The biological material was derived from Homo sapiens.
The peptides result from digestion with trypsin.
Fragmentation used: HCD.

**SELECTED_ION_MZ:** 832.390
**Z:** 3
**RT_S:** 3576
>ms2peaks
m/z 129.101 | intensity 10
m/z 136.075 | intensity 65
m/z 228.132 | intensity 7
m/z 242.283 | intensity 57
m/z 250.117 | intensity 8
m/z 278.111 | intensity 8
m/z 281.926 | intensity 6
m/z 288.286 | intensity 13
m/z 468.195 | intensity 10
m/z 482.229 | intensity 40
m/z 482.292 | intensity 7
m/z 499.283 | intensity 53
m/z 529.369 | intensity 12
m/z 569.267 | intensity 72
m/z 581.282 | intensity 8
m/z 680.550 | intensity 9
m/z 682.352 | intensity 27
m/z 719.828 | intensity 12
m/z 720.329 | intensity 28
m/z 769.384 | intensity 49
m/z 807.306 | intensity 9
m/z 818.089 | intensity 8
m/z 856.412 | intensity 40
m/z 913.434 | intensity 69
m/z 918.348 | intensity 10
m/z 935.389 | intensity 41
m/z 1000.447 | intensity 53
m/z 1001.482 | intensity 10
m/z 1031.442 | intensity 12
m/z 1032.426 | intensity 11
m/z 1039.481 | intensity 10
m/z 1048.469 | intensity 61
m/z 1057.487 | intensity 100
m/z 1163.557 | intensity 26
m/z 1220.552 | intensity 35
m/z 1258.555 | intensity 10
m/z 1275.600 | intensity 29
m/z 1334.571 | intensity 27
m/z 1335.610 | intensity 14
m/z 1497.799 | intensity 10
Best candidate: YPNGPDYQLLNYGSGSSLSGSYR (secure, 99%)
Modified residues: none | Explained intensity: 64% | Cleavages seen: 10 of 22 | From protein: Homeobox protein Hox-B5 (HOXB5, P09067) | Location: 13-35 | Organism: Homo sapiens | Precursor neutral mass: 2494.148 Da
Peak identities:
- imm Y, 136.075
- int. LN, 228.132
- int. NY-CO, 250.117
- int. NY, 278.111
- y4, 482.229
- y5, 569.267
- y6, 682.352
- y7, 769.384
- y8, 856.412
- y9, 913.434
- b8-NH3, 918.348
- b8, 935.389
- b9-NH3, 1031.442
- y11-H2O, 1039.481
- b9, 1048.469
- y11, 1057.487
- y12, 1220.552
- b11-NH3, 1258.555
- b11, 1275.600